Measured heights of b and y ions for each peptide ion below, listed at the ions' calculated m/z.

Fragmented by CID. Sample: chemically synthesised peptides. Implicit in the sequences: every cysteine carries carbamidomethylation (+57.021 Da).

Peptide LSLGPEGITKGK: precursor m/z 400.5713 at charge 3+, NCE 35
147.1128: 1 <y1>
201.1234: 15 <b2>
204.1343: 1 <y2>
217.1421: 1 <y4 2+>
273.6841: 1 <y5 2+>
302.1949: 3 <y6 2+>
314.2074: 1 <b3>
332.2292: 1 <y3>
366.7162: 1 <y7 2+>
371.2289: 2 <b4>
415.2425: 8 <y8 2+>
433.2769: 2 <y4>
443.7533: 33 <y9 2+>
468.2816: 1 <b5>
500.2953: 100 <y10 2+>
527.3006: 1 <b11 2+>
543.8113: 38 <y11 2+>
546.3610: 1 <y5>
597.3243: 1 <b6>
603.3824: 1 <y6>
654.3457: 1 <b7>
732.4250: 1 <y7>
767.4298: 1 <b8>
829.4778: 1 <y8>
886.4993: 1 <y9>

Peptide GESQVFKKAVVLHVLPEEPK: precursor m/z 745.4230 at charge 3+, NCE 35
244.1656: 13 <y2>
274.1034: 1 <b3>
300.1554: 1 <y5 2+>
373.2082: 4 <y3>
402.1619: 1 <b4>
406.2316: 1 <y7 2+>
474.7611: 17 <y8 2+>
488.2665: 1 <b9 2+>
501.2303: 6 <b5>
502.2508: 4 <y4>
531.3031: 6 <y9 2+>
537.8007: 2 <b10 2+>
580.8373: 7 <y10 2+>
587.3350: 4 <b11 2+>
599.3035: 38 <y5>
630.3715: 8 <y11 2+>
643.8770: 11 <b12 2+>
648.2988: 8 <b6>
665.8901: 6 <y12 2+>
712.3876: 90 <y6>
712.4064: 90 <b13 2+>
729.9376: 11 <y13 2+>
761.9407: 21 <b14 2+>
776.3937: 4 <b7>
811.4560: 41 <y7>
818.4827: 57 <b15 2+>
867.0091: 3 <b16 2+>
867.5193: 17 <y15 2+>
904.4887: 4 <b8>
917.0535: 17 <y16 2+>
931.5303: 14 <b17 2+>
948.5149: 34 <y8>
975.5258: 12 <b9>
981.0828: 4 <y17 2+>
996.0516: 100 <b18 2+>
1024.5988: 9 <y18 2+>
1044.5780: 16 <b19 2+>
1061.5990: 15 <y9>
1074.5942: 6 <b10>
1089.1201: 1 <y19 2+>
1160.6674: 4 <y10>
1173.6626: 7 <b11>
1259.7358: 2 <y11>
1286.7467: 9 <b12>
1330.7729: 2 <y12>
1423.8057: 1 <b13>
1458.8679: 1 <y13>
1522.8740: 1 <b14>
1635.9581: 1 <b15>
1734.0312: 1 <y15>

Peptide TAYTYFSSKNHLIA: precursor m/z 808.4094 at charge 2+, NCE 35
316.2231: 1 <y3>
336.1554: 3 <b3>
435.2456: 1 <y8 2+>
437.2031: 5 <b4>
453.2820: 3 <y4>
508.7798: 2 <y9 2+>
525.2505: 2 <b9 2+>
567.3250: 4 <y5>
582.2720: 7 <b10 2+>
590.3115: 8 <y10 2+>
600.2664: 4 <b5>
640.8353: 5 <y11 2+>
650.8015: 43 <b11 2+>
695.4199: 10 <y6>
707.3435: 67 <b12 2+>
722.3670: 8 <y12 2+>
747.3348: 6 <b6>
763.8856: 100 <b13 2+>
782.4519: 12 <y7>
834.3668: 3 <b7>
869.4839: 8 <y8>
921.3989: 1 <b8>
1016.5524: 15 <y9>
1049.4939: 6 <b9>
1163.5367: 2 <b10>
1179.6157: 9 <y10>
1280.6633: 4 <y11>
1300.5957: 3 <b11>
1413.6797: 4 <b12>
1443.7267: 1 <y12>